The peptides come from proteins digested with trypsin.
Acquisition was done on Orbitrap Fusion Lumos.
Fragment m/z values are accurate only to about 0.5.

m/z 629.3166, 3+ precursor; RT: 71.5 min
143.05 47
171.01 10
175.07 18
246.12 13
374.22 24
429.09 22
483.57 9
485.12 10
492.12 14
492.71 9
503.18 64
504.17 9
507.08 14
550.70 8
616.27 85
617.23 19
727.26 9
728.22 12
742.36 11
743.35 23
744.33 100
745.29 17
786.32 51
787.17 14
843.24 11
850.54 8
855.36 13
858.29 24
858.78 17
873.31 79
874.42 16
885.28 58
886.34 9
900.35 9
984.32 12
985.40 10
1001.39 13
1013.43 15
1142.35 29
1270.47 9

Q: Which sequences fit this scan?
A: GLTQRDDVQEQLEQAR
Confidence: 99%

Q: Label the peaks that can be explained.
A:
175.07  y1
246.12  y2
374.22  y3
503.18  y4
616.27  y5
744.33  y6
873.31  y7
1001.39  y8
550.70  y9(2+)
858.29  y14(2+)
171.01  b2
786.32  b7
885.28  b8
1013.43  b9
507.08  b9(2+)
1142.35  b10
1270.47  b11
485.12  y4-18
727.26  y6-17
855.36  y7-18
143.05  a2
492.71  y8-17(2+) or y8-18(2+)
504.17  y4 isotope
617.23  y5 isotope
745.29  y6 isotope
787.17  b7 isotope
874.42  y7 isotope
886.34  b8 isotope

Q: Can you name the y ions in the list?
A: y1, y2, y3, y4, y5, y6, y7, y8, y9 and y14.

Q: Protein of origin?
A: peptidylprolyl isomerase (H16_A1514, Q0KBH5), residues 76 to 91.

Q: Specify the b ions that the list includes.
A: b2, b7, b8, b9, b10 and b11.

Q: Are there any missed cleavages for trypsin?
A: 1, on the C-terminal side of R5.